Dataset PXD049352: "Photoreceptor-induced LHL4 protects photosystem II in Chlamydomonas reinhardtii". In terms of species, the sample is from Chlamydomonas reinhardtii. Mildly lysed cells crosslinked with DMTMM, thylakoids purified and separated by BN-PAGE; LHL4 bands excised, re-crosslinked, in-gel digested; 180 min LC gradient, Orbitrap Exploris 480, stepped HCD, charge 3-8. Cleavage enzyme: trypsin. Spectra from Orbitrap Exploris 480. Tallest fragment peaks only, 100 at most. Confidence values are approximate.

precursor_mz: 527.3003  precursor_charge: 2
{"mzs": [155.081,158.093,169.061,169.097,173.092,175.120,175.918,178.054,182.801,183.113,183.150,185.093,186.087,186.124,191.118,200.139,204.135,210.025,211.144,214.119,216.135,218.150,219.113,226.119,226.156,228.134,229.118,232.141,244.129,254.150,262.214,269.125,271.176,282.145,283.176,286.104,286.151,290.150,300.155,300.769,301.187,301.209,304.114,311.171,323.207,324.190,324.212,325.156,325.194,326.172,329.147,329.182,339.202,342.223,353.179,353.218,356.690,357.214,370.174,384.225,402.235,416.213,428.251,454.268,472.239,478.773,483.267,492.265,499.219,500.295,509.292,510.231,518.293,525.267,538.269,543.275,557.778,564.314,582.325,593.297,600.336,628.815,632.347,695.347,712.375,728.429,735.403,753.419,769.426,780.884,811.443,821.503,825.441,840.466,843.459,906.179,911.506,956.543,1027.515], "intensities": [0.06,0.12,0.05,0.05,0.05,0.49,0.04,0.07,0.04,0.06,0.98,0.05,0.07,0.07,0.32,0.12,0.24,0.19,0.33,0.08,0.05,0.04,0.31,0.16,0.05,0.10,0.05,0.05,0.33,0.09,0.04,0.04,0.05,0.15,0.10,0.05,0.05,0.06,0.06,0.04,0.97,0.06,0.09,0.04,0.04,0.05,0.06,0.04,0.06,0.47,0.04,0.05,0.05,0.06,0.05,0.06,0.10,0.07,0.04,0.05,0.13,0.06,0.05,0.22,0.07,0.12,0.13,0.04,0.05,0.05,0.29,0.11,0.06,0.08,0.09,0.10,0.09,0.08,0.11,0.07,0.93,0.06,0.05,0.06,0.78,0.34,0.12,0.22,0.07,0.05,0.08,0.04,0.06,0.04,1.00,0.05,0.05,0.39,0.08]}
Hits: {"PLDKPTTPGK": "99%"}
Formula: C47H80N12O15
Cleavages seen: 7 of 9
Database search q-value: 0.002
Measured neutral mass: 1052.586 Da
Cleavage: one end was not made by the enzyme
Fragment matches:
- internal PG, 155.081
- a2, 183.150
- y2-H2O, 186.124
- y2, 204.135
- b2, 211.144
- internal DK-CO, 216.135
- internal KP, 226.156
- internal LD, 229.118
- internal DK, 244.129
- internal PTT-H2O, 282.145
- y3-H2O, 283.176
- internal PTT, 300.155
- y3, 301.187
- b3, 326.172
- internal LDK, 357.214
- y4-H2O, 384.225
- y4, 402.235
- internal KPTT, 428.251
- b4, 454.268
- y9++, 478.773
- parent-H2O++, 518.293
- y6-H2O, 582.325
- y6, 600.336
- y7, 728.429
- b7-H2O, 735.403
- b7, 753.419
- y8-H2O, 825.441
- y8, 843.459
- y9, 956.543